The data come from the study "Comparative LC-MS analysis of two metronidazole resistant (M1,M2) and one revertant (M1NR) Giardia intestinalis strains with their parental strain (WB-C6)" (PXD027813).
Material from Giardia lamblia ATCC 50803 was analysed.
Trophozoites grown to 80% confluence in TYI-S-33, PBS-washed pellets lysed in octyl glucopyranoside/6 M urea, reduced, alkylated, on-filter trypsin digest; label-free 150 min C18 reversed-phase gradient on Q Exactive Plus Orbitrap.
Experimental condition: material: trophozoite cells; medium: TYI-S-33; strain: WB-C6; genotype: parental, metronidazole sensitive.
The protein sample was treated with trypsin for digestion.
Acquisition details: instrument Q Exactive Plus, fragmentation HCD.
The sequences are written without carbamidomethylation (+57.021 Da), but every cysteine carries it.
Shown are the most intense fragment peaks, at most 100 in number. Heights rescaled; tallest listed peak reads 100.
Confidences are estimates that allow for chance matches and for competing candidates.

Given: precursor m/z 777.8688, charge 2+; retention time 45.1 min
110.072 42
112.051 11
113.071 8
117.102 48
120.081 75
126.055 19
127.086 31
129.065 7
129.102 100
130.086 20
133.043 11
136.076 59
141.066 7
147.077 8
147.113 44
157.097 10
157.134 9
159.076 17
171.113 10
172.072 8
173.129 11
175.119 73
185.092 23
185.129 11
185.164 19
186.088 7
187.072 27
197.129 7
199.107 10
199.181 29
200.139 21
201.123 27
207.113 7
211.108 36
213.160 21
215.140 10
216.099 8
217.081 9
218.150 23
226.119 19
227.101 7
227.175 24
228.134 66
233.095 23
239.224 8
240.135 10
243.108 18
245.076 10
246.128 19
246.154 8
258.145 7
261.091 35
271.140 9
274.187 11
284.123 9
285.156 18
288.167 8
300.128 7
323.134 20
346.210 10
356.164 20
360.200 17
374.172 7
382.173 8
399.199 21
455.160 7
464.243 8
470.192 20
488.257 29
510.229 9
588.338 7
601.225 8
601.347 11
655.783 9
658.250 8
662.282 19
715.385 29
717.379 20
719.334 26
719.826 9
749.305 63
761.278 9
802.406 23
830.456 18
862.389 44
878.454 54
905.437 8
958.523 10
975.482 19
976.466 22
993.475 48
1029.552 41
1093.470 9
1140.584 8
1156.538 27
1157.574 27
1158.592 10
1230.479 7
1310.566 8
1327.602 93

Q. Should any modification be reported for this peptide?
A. None.

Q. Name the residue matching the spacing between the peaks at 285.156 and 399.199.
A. Between the peaks lies a gap of 114.043, matching asparagine (N), for which the residue mass is 114.043.

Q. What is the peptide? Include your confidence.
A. {"VQGNYDYNIQNAR": "99%"}

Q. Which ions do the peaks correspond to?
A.
ion	m/z
imm(Y)	136.08
y1	175.12
a2	200.14
b2-NH3	211.11
b2	228.13
y2	246.15
b3	285.16
internal QGN	300.13
y3	360.20
b4-NH3	382.17
b4	399.20
y4	488.26
y5	601.35
y6	715.39
y12-H2O++	719.33
y12-NH3++	719.83
y7	878.45
y8	993.48
y9	1156.54
y11-NH3	1310.57
y11	1327.60

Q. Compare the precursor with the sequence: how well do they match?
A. The calculated value is m/z 777.8684, and the resulting error is +0.5 ppm.

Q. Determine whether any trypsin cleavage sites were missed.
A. Missed sites: 0.

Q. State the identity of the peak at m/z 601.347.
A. m/z 601.347 corresponds to y5, i.e. the last 5 residues (IQNAR), charge 1+.